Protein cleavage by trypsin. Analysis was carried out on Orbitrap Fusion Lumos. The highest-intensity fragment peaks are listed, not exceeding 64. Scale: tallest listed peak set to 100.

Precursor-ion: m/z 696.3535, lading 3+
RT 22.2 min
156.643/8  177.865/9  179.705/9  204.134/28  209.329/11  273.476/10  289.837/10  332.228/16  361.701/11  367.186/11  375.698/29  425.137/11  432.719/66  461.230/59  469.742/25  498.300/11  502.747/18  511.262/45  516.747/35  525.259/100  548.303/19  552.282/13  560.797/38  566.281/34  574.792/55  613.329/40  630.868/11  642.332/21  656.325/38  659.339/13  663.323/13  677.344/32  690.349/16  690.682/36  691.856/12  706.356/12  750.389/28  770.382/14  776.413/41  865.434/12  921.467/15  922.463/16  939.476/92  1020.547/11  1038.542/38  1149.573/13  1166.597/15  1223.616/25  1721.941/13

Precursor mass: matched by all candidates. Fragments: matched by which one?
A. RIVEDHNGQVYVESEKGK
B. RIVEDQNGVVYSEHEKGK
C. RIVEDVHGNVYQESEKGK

The answer is A. Matching the b and y ions to the spectrum gives 19 for A, 4 for B and 7 for C.

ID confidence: 99%
Peak labels:
204.134  y2
332.228  y3
367.186  b6-NH3++
375.698  b6++
432.719  b7++
461.230  b8++
498.300  b4
511.262  y9-NH3++
516.747  b9-NH3++
525.259  b9++
548.303  y5
566.281  b10-NH3++
574.792  b10++
613.329  b5
656.325  b11++
659.339  y6-H2O
677.344  y6
690.349  parent-H2O+++
690.682  parent-NH3+++
750.389  b6
770.382  b13++
776.413  y7
939.476  y8
1038.542  y9
1149.573  y10-NH3
1166.597  y10
1223.616  y11